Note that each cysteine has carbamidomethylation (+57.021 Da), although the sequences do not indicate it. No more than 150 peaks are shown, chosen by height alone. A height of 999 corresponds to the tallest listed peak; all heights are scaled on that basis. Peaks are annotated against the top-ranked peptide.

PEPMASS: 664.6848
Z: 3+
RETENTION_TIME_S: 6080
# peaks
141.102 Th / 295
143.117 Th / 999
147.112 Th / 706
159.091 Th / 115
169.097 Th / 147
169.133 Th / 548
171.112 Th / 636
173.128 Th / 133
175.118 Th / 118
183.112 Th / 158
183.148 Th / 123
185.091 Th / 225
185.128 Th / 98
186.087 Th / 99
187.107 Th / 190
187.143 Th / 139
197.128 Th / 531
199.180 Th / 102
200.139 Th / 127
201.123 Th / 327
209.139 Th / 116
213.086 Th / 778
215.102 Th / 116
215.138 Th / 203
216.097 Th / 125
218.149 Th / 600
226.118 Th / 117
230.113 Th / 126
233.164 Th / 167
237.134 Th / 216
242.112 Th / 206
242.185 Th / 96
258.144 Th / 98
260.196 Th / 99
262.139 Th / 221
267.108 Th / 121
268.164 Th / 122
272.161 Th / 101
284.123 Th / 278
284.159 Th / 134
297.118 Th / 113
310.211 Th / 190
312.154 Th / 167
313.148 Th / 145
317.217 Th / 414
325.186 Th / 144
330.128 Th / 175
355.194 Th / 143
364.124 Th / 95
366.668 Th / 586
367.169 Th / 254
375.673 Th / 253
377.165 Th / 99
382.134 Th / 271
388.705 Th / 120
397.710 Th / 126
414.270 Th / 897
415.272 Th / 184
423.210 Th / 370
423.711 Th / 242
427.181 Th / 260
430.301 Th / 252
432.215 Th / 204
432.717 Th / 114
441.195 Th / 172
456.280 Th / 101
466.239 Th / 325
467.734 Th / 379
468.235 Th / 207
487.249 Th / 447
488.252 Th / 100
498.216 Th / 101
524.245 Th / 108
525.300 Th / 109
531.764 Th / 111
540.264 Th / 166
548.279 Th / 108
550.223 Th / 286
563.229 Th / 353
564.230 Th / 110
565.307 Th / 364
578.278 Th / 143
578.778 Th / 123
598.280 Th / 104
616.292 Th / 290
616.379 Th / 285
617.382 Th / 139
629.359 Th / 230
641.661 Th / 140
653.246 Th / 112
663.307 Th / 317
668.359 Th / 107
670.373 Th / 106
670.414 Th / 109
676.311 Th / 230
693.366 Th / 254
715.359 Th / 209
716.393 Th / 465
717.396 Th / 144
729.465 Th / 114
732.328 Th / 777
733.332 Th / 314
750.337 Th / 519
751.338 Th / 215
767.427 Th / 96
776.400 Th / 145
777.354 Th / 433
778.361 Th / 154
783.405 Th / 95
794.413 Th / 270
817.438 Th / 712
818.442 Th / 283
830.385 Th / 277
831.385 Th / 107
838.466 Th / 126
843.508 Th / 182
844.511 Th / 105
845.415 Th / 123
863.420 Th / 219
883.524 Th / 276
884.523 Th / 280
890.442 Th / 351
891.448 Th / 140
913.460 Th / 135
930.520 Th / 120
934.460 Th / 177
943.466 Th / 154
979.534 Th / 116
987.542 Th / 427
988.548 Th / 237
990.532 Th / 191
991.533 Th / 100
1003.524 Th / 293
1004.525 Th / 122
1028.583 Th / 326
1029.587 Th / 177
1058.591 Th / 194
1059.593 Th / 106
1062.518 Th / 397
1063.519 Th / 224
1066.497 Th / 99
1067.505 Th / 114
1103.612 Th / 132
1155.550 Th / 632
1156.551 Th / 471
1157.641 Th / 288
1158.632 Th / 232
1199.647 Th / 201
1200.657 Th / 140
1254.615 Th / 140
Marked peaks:
| m/z | ion |
|---|---|
| 147.112 | y1 +K |
| 218.149 | y2 +A |
| 317.217 | y3 +V |
| 414.270 | y4 +P |
| 629.359 | y6 +SQ |
| 716.393 | y7 +S |
| 817.438 | y8 +T |
| 930.520 | y9 +L |
| 987.542 | y10 +G |
| 565.307 | y12^2 +AA |
| 267.108 | b2 +HE |
| 382.134 | b3 +D |
| 550.223 | b5 +PA |
| 750.337 | b7 +LS |
| 375.673 | b7^2 |
| 863.420 | b8 +L |
| 432.215 | b8^2 |
| 934.460 | b9 +A |
| 467.734 | b9^2 |
| 1062.518 | b11 +AG |
| 531.764 | b11^2 |
| 200.139 | y2-18 |
| 201.123 | y2-17 |
| 525.300 | y5-17 |
| 364.124 | b3-18 |
| 732.328 | b7-18 |
| 366.668 | b7-18^2 |
| 845.415 | b8-18 |
| 423.210 | b8-18^2 |
| 268.164 | internal-PVA |
| 272.161 | internal-ALS |
| 284.123 | internal-DPA |
| 313.148 | internal-SQP |
| 325.186 | internal-QPV |
| 367.169 | b7-18^2 13C |
| 415.272 | y4 13C |
| 423.711 | b8-18^2 13C |
| 432.717 | b8^2 13C |
| 468.235 | b9^2 13C |
| 717.396 | y7 13C |
| 733.332 | b7-18 13C |
| 751.338 | b7 13C |
| 818.442 | y8 13C |
| 988.548 | y10 13C |
| 1063.519 | b11 13C |
Leading candidate: HEDPALSLAAGLTSSQPVAK
Assignment confidence: 99%
Modifications: none
Molecular formula: C86H142N24O30
Theoretical neutral mass: 1991.0324 Da
Mass error: +0.1 ppm
Bond coverage: 15 of 19
Taxon: Sparus aurata
Neutral mass: 1991.033 Da

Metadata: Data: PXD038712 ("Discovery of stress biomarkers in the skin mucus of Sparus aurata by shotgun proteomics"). The sample derives from Sparus aurata. Recorded for this sample: material: skin mucus; treatment: repeated net-handling. Digest: trypsin. The mass spectrometer used for acquisition was Q Exactive.